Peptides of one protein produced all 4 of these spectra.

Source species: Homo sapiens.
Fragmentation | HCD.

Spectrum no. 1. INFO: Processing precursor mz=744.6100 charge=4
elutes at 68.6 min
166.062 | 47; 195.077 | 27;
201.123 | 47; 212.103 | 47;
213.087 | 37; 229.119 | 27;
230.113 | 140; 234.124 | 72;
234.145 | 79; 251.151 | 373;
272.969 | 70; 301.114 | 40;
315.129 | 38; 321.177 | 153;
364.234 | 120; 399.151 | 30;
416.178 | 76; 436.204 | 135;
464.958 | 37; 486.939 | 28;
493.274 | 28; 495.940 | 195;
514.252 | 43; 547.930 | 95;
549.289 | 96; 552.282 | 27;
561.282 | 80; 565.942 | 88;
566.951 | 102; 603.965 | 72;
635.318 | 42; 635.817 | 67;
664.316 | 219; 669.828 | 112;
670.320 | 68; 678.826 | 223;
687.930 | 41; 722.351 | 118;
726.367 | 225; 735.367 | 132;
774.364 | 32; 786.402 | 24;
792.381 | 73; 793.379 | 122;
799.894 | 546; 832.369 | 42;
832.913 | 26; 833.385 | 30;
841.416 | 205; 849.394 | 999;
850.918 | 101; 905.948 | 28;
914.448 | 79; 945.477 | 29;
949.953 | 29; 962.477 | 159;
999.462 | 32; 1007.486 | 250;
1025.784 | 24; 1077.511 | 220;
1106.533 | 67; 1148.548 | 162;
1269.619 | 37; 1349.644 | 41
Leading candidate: LHLENDAPHLESLETQADLGQDLDSSK (almost certain)
Peak labels:
201.123,internal SL
212.103,internal TQ-H2O
229.119,internal DL
230.113,internal TQ
234.145,y2+
251.151,b2+
301.114,internal NDA
315.129,internal QAD
321.177,y3+
364.234,b3+
416.178,internal TQAD
436.204,y4+
493.274,b4+
514.252,b9++
549.289,y5+
635.318,b11++
664.316,y6+
669.828,b12-H2O++
670.320,b12-NH3++
678.826,b12++
722.351,b6+
726.367,b13-H2O++
735.367,b13++
774.364,y7-H2O+
792.381,y7+
793.379,b7+
799.894,b14++
832.369,y8-NH3+
841.416,b15-H2O++
849.394,y8+
905.948,b16-NH3++
914.448,b16++
949.953,b17++
962.477,y9+
1007.486,b18++
1077.511,y10+
1148.548,y11+
1269.619,b11+

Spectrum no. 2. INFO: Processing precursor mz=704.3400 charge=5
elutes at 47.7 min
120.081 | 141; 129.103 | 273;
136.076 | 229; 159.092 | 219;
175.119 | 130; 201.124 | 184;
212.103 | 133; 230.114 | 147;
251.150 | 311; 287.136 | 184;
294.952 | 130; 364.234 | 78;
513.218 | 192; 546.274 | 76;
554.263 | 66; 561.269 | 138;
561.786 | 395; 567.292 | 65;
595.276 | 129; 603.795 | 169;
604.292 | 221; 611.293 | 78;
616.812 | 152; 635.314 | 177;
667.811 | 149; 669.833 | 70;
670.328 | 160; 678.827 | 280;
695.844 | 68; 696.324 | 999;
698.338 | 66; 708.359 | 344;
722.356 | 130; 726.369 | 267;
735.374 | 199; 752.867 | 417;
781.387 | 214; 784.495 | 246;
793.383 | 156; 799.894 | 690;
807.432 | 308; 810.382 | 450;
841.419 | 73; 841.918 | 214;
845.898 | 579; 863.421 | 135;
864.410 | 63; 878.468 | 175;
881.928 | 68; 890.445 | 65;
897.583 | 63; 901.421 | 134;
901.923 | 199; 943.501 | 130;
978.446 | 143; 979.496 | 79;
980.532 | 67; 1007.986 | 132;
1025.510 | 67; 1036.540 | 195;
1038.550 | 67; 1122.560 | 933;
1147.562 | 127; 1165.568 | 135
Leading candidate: LHLENDAPHLESLETQADLGQDLDSSKEQER (almost certain)
Peak labels:
175.119,y1+
201.124,internal SL
212.103,internal TQ-H2O
230.114,internal TQ
251.150,b2+
287.136,y2-NH3+
364.234,b3+
546.274,y9++
561.269,y4+
561.786,b10-H2O++
595.276,y10-NH3++
603.795,y10++
604.292,y10++ isotope
635.314,b11++
667.811,y11++
669.833,b12-H2O++
670.328,b12-NH3++
678.827,b12++
696.324,y12++
722.356,b6+
726.369,b13-H2O++
735.374,b13++
752.867,y13++
793.383,b7+
799.894,b14++
810.382,y14++
841.419,b15-H2O++
841.918,b15-NH3++
845.898,y15++
863.421,y7+
890.445,b8+
901.421,y16-NH3++
901.923,y16-NH3++ isotope
978.446,y8+
1122.560,b10-H2O+
1147.562,b21-H2O++

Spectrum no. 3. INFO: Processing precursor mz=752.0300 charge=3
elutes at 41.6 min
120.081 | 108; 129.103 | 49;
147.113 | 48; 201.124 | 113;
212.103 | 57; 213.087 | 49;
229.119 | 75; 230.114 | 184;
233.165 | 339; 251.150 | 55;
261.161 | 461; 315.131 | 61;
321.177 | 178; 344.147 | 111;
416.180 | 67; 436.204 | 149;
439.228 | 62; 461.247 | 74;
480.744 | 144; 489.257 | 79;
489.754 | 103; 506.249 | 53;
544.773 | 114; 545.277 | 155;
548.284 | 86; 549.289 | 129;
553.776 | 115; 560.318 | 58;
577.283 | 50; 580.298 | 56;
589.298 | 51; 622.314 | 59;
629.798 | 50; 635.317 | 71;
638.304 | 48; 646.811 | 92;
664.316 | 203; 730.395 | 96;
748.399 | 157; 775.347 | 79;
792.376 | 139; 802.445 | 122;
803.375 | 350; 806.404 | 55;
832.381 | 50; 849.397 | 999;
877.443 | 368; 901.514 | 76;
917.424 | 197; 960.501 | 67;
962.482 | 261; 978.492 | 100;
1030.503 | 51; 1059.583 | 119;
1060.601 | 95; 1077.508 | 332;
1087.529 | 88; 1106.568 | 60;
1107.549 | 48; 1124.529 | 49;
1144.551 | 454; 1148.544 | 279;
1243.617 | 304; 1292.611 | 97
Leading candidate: APHLESLETQADLGQDLDSSK (almost certain)
Peak labels:
129.103,y1-H2O+
147.113,y1+
201.124,internal SL
212.103,internal TQ-H2O
229.119,internal DL
230.114,internal TQ
251.150,internal HL
315.131,internal QAD
321.177,y3+
344.147,internal DLD
416.180,internal TQAD
436.204,y4+
439.228,b8++
480.744,b9-H2O++
489.754,b9++
544.773,b10-H2O++
545.277,b10-H2O++ isotope
548.284,b5+
549.289,y5+
553.776,b10++
580.298,b11-H2O++
589.298,b11++
629.798,y12-H2O++
635.317,b6+
638.304,b12-NH3++
646.811,b12++
664.316,y6+
730.395,b7-H2O+
748.399,b7+
775.347,y7-NH3+
792.376,y7+
849.397,y8+
877.443,b8+
962.482,y9+
978.492,b9+
1077.508,y10+
1148.544,y11+
1292.611,b12+

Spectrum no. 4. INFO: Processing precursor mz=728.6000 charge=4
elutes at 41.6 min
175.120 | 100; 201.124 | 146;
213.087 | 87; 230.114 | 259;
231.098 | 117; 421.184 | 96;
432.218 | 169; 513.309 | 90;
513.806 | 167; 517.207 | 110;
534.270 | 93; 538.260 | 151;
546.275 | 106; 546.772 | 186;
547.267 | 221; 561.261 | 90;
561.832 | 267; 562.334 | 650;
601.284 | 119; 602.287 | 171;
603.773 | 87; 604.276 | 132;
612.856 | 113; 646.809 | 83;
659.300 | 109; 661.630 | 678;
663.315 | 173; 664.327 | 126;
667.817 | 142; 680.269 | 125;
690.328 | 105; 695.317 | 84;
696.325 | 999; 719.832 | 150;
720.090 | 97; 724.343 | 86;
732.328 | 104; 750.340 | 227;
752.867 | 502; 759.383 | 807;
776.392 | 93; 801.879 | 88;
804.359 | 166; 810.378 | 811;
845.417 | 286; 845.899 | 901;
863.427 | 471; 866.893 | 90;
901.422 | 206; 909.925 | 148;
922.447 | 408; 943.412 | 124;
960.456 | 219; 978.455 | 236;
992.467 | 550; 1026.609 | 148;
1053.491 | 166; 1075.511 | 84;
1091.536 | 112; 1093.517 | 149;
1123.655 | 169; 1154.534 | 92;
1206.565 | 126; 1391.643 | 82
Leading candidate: DAPHLESLETQADLGQDLDSSKEQER (almost certain)
Peak labels:
175.120,y1+
201.124,internal SL
213.087,internal ET-H2O
230.114,internal TQ
231.098,internal ET
421.184,b4+
432.218,y3+
534.270,b5+
538.260,b10-H2O++
546.275,y9++
547.267,b10++
561.261,y4+
602.287,b11-H2O++
603.773,y10++
646.809,b12++
659.300,y11-NH3++
663.315,b6+
667.817,y11++
695.317,b13-H2O++
696.325,y12++
724.343,parent-NH3++++
732.328,b7-H2O+
750.340,b7+
752.867,y13++
776.392,y6+
801.879,y14-NH3++
810.378,y14++
845.417,b8-H2O+
845.899,y15++
863.427,b8+
901.422,y16-NH3++
909.925,y16++
960.456,y17++
978.455,y8+
992.467,b9+
1075.511,b10-H2O+
1091.536,y9+
1093.517,b10+
1206.565,y10+
1391.643,y12+

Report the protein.
Proteoglycan 3 (PRG3, Q9Y2Y8).

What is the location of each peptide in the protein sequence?
LHLENDAPHLESLETQADLGQDLDSSK (18-44), LHLENDAPHLESLETQADLGQDLDSSKEQER (18-48), DAPHLESLETQADLGQDLDSSKEQER (23-48), APHLESLETQADLGQDLDSSK (24-44).

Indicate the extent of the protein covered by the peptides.
Coverage by residue: 31 of 225 (14%).